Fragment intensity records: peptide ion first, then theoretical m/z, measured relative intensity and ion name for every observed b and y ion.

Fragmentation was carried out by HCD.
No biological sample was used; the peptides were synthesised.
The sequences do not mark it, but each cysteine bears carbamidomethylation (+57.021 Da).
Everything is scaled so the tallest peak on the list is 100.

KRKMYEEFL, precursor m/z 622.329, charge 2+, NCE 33
132.1019 17 y1
279.1703 45 y2
285.2033 6 b2
354.2047 6 b5^2
413.2983 4 b3
418.7260 17 b6^2
483.2473 71 b7^2
544.3388 9 b4
556.7815 100 b8^2
707.4021 17 b5
836.4447 42 b6
959.4543 2 y7
965.4873 83 b7
1112.5558 11 b8
1115.5554 2 y8

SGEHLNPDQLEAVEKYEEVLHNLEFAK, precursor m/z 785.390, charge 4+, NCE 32
145.0608 3 b2
147.1128 32 y1
183.1128 2 y3^2
218.1499 22 y2
274.1034 1 b3
319.6483 3 b6^2
365.2183 28 y3
368.1747 5 b7^2
411.1623 38 b4
425.6881 33 b8^2
429.7271 37 y7^2
486.2691 12 y8^2
489.7174 53 b9^2
494.2609 16 y4
524.2463 44 b5
535.8033 7 y9^2
540.6191 5 y13^3
546.2595 25 b10^2
583.6333 2 y14^3
600.3246 5 y10^2
607.3450 14 y5
610.7808 21 b11^2
616.6561 7 y15^3
638.2892 100 b6
640.3351 15 y16^3
646.2993 12 b12^2
647.3059 3 b17^3
664.8459 5 y11^2
683.3494 6 y17^3
695.8335 2 b13^2
721.0441 4 y18^3
721.3879 41 y6
735.3420 2 b7
746.3776 17 y12^2
760.3548 3 b14^2
763.7302 1 y19^3
802.0726 1 y20^3
806.7239 3 b21^3
810.4250 19 y13^2
824.4023 1 b15^2
834.4235 16 y21^3
844.7382 6 b22^3
850.3690 31 b8
858.4468 37 y7
872.4378 5 y22^3
874.9464 21 y14^2
882.4329 3 b23^3
905.9340 2 b16^2
910.1324 1 y23^3
924.4805 16 y15^2
925.4471 13 b24^3
955.8188 2 y24^3
959.9991 27 y16^2
970.4553 3 b17^2
971.5309 16 y8
974.4699 2 b25^3
978.4276 41 b9
998.8329 1 y25^3
1024.5204 26 y17^2
1034.9766 8 b18^2
1070.5994 7 y9
1081.0624 12 y18^2
1084.5107 3 b19^2
1091.5116 11 b10
1141.0527 2 b20^2
1145.0917 3 y19^2
1199.6418 5 y10
1202.6052 2 y20^2
1220.5542 6 b11
1251.1316 1 y21^2
1291.5913 7 b12
1308.1531 1 y22^2
1328.6844 7 y11
1387.6670 1 b24^2
1390.6598 5 b13
1491.7478 8 y12
1519.7023 3 b14
1619.8428 2 y13
1748.8854 1 y14

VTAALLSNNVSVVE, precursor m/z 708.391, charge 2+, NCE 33
148.0604 67 y1
201.1234 19 b2
247.1288 100 y2
272.1605 8 b3
343.1976 24 b4
433.2293 2 y4
456.2816 32 b5
569.3657 26 b6
646.3406 2 y6
770.4407 6 b8
884.4836 24 b9
983.5520 19 b10
1070.5841 5 b11

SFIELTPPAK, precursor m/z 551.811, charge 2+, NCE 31
147.1128 2 y1
218.1499 1 y2
235.1077 55 b2
315.2027 8 y3
348.1918 11 b3
412.2554 100 y4
434.7606 6 y8^2
477.2344 8 b4
513.3031 28 y5
590.3184 1 b5
626.3872 36 y6
691.3661 2 b6
755.4298 71 y7
868.5139 50 y8

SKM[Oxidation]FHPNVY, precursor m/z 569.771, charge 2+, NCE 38
182.0812 100 y1
216.1343 72 b2
281.1496 21 y2
363.1697 15 b3
372.6785 18 b6^2
395.1925 14 y3
429.7000 67 b7^2
492.2453 59 y4
629.3042 28 y5
647.2970 68 b5
923.4080 32 y7

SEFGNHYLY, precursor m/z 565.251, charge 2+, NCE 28
182.0812 85 y1
217.0819 100 b2
295.1652 18 y2
336.6404 1 b6^2
364.1503 6 b3
418.1721 5 b7^2
421.1718 1 b4
457.2138 27 y7^2
474.7141 4 b8^2
521.7350 1 y8^2
595.2875 8 y4
672.2736 11 b6
709.3304 6 y5
766.3519 29 y6
835.3369 31 b7
913.4203 86 y7
948.4210 42 b8
1042.4629 2 y8

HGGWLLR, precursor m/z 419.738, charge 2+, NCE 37
175.1190 59 y1
195.0876 37 b2
252.1091 6 b3
288.2030 8 y2
401.2871 7 y3
438.1884 10 b4
551.2725 7 b5
587.3664 6 y4
644.3879 22 y5
664.3566 1 b6
701.4093 100 y6

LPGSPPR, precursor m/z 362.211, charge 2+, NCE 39
175.1190 24 y1
211.1441 3 b2
272.1717 11 y2
305.6690 19 y6^2
369.2245 23 y3
456.2565 21 y4
513.2780 100 y5
610.3307 19 y6